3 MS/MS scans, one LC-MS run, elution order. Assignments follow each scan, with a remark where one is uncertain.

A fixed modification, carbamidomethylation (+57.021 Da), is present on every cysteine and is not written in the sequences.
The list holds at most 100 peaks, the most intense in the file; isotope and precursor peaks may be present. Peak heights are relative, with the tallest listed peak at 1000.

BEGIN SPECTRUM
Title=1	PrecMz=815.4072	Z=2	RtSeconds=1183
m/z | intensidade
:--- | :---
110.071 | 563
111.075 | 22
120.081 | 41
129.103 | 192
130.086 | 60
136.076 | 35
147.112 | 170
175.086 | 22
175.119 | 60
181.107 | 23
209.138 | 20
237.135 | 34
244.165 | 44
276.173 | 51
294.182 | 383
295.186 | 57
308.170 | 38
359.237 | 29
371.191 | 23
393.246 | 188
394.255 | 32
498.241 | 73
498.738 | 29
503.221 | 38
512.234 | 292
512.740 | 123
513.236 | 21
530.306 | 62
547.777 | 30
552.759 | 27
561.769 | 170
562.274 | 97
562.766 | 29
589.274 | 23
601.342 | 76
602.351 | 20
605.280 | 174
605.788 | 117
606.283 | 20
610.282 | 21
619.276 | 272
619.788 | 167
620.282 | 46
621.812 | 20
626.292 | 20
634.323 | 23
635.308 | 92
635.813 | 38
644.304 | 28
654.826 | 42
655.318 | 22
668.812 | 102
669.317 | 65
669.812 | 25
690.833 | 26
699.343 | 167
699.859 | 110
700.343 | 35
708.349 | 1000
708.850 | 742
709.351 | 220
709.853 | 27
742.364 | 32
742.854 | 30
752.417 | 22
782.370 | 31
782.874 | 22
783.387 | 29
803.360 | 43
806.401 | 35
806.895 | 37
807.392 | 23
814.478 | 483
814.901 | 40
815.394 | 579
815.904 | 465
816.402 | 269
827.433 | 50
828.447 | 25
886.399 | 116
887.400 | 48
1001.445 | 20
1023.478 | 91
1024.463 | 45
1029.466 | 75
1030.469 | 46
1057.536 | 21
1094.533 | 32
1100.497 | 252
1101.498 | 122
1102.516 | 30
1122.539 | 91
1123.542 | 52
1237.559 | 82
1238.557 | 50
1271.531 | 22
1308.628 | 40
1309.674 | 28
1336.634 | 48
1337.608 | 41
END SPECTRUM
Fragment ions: 110.071 immonium H, 111.075 immonium H 13C, 120.081 immonium F, 129.103 y1-H2O, 130.086 y1-NH3, 147.112 y1, 209.138 HV-CO internal, 237.135 HV internal, 294.182 y2, 295.186 y2 13C, 308.170 AHV internal, 393.246 y3, 530.306 y4, 589.274 W(+15.99)RET internal, 601.342 y5, 610.282 b10-H2O^2+, 619.276 b10^2+, 668.812 b11^2+, 669.317 b11^2+ 13C, 699.343 y11-H2O^2+, 708.349 y11^2+, 708.850 y11^2+ 13C, 709.351 y11^2+ 13C2, 709.853 y11^2+ 13C3, 742.364 b12^2+, 803.360 b6, 806.401 parent-H2O^2+, 806.895 parent-H2O^2+ 13C, 807.392 parent-H2O^2+ 13C2, 827.433 y7, 1029.466 b8, 1030.469 b8 13C, 1057.536 y9, 1100.497 b9, 1101.498 b9 13C, 1237.559 b10, 1238.557 b10 13C, 1308.628 a11, 1336.634 b11
ID: VDW(+15.99)RETPEAHVFK - fair

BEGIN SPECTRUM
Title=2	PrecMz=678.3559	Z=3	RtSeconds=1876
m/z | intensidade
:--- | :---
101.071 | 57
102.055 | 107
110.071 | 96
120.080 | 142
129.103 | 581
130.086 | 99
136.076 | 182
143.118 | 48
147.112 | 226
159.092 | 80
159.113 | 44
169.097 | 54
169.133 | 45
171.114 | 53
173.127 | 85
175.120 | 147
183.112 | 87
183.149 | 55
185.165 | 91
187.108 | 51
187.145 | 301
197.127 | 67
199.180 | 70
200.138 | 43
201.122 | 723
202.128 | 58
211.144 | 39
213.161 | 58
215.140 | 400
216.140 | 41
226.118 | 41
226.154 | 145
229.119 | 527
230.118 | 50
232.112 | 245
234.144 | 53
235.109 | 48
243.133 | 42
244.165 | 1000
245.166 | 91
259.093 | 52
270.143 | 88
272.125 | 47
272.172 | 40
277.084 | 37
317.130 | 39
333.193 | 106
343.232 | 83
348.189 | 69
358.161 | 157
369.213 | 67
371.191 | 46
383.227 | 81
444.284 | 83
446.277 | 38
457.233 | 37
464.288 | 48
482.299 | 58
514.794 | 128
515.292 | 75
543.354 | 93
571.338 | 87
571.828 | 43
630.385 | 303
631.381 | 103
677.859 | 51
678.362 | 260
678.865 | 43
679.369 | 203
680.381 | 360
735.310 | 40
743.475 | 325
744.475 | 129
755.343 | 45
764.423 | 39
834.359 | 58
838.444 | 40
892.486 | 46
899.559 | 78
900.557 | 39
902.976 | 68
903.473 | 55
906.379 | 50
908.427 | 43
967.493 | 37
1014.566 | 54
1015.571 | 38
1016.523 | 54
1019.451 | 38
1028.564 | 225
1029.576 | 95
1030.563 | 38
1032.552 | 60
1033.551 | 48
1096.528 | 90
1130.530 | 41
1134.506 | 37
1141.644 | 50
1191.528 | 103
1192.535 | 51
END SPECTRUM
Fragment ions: 102.055 immonium E, 129.103 y1-H2O, 130.086 y1-NH3, 147.112 y1, 201.122 a2, 202.128 a2 13C, 226.154 y2-H2O, 229.119 b2, 244.165 y2, 245.166 y2 13C, 272.125 N(+0.98)GV internal, 343.232 y3, 358.161 b3, 444.284 y4, 457.233 b4, 543.354 y5, 630.385 y6, 743.475 y7, 744.475 y7 13C, 838.444 y16^2+, 899.559 y9, 900.557 y9 13C, 902.976 y17^2+, 903.473 y17^2+ 13C, 967.493 y18^2+, 1014.566 y10, 1015.571 y10 13C, 1134.506 b10, 1191.528 b11, 1192.535 b11 13C
ID: VEEVKASM(+15.99)EN(+0.98)GVLSVTVPK - good
Mass error: +3.0 ppm

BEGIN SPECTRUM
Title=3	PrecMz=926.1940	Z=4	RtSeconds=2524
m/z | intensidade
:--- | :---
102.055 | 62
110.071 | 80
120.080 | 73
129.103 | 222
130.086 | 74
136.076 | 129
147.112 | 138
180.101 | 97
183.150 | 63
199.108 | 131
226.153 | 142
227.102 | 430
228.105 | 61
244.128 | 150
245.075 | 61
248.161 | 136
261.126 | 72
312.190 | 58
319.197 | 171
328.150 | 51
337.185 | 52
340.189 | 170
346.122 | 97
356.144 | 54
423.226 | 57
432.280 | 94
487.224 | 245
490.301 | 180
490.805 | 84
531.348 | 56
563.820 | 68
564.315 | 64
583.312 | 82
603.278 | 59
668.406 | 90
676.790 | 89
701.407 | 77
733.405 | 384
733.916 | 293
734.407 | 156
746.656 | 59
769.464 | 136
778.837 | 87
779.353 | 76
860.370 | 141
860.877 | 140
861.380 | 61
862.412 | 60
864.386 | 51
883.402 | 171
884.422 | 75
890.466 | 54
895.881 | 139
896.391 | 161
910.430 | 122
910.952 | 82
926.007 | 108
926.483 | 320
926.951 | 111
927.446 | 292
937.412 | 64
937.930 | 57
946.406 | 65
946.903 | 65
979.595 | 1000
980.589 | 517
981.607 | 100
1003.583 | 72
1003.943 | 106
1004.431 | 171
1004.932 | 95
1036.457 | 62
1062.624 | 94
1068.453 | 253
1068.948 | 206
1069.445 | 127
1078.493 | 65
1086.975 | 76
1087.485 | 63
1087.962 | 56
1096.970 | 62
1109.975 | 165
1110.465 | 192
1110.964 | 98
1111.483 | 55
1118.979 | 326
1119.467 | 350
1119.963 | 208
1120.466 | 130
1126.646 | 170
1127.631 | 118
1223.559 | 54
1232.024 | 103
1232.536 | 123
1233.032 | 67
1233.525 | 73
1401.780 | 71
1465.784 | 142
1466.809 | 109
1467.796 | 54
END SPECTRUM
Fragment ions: 102.055 immonium E, 110.071 immonium H, 120.080 immonium F, 129.103 y1-H2O, 130.086 y1-NH3, 136.076 immonium Y, 147.112 y1, 199.108 TP internal, 226.153 b2, 227.102 PE internal, 228.105 PE internal 13C, 245.075 DE internal, 248.161 y2, 261.126 LM(+15.99) internal, 312.190 PLT internal, 319.197 y3, 328.150 ETP internal, 337.185 b3-H2O, 340.189 PEL internal, 346.122 TDE internal, 356.144 PEE internal, 432.280 y4, 487.224 PELM(+15.99) internal, 490.301 y9^2+, 490.805 y9^2+ 13C, 531.348 y5, 563.820 y10^2+, 583.312 b5, 603.278 b12^2+, 668.406 y6, 676.790 b13^2+, 701.407 y13-CH4SO^2+, 733.405 y13^2+, 769.464 y7, 778.837 b15^2+, 860.370 b16^2+, 860.877 b16^2+ 13C, 861.380 b16^2+ 13C2, 883.402 b9, 895.881 b17^2+, 937.412 b18-H2O^2+, 946.406 b18^2+, 946.903 b18^2+ 13C, 979.595 y9, 1003.943 b19^2+, 1062.624 y10-CH4SO, 1068.453 b20^2+, 1068.948 b20^2+ 13C, 1069.445 b20^2+ 13C2, 1109.975 b21-H2O^2+, 1118.979 b21^2+, 1126.646 y10, 1232.024 b23^2+, 1232.536 b23^2+ 13C, 1233.032 b23^2+ 13C2, 1233.525 b23^2+ 13C3, 1465.784 y13
ID: KPEEVGAGDQGHM(+15.99)FGYATDETPELM(+15.99)PLTHVLATK - fair

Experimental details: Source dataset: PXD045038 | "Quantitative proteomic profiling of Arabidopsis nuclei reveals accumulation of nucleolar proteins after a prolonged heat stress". The sample material stems from Arabidopsis thaliana. Recorded for this sample: strain: Col-0; material: seedling nuclei; time: 15-day-old seedlings; medium: MS medium with 1% sucrose; extract: nuclear protein extract. Proteins were cut into peptides with trypsin. Recorded on Q Exactive Plus.